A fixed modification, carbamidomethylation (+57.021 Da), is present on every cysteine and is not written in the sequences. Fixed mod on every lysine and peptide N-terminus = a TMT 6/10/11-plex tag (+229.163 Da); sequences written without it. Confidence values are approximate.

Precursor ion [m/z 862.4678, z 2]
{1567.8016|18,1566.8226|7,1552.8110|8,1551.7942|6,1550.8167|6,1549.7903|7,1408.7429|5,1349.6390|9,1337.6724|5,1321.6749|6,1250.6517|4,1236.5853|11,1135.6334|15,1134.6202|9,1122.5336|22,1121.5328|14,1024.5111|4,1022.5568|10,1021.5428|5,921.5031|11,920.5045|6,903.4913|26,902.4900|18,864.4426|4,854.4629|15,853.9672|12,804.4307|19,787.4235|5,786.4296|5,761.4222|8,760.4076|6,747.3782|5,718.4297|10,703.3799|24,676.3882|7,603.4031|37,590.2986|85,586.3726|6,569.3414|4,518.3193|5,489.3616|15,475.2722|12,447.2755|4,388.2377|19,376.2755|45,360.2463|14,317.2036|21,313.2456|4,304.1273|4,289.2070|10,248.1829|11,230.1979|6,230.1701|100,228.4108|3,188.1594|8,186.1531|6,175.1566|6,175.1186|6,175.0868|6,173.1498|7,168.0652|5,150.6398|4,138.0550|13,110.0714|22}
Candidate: SASDLTW(ox)DNLK, very likely
Monoisotopic mass: 1722.9194 Da
Explained intensity: 56%
From protein: Serotransferrin (TF, P02787)
Location: 454-464
Taxon: Homo sapiens
Measured neutral mass: 1722.921 Da
Order not fixed by the main ion series: none
Fragment matches:
230.17	cleaved tag
289.21	a1
304.13	internal-TW(ox)
317.20	b1
360.25	a2
376.28	y1
388.24	b2
447.28	a3
475.27	b3
489.36	y2
586.37	y3-NH3
590.30	b4
603.40	y3
703.38	b5
718.43	y4
804.43	b6
902.49	y5-H2O
920.50	y5
1021.54	y6
1121.53	b8

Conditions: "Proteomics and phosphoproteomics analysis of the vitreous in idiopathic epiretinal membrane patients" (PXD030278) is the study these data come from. Sample organism: Homo sapiens. Conditions of this sample: material: vitreous humor. The digest was prepared with trypsin. The instrument in this experiment was Orbitrap Exploris 480; ions were fragmented by HCD.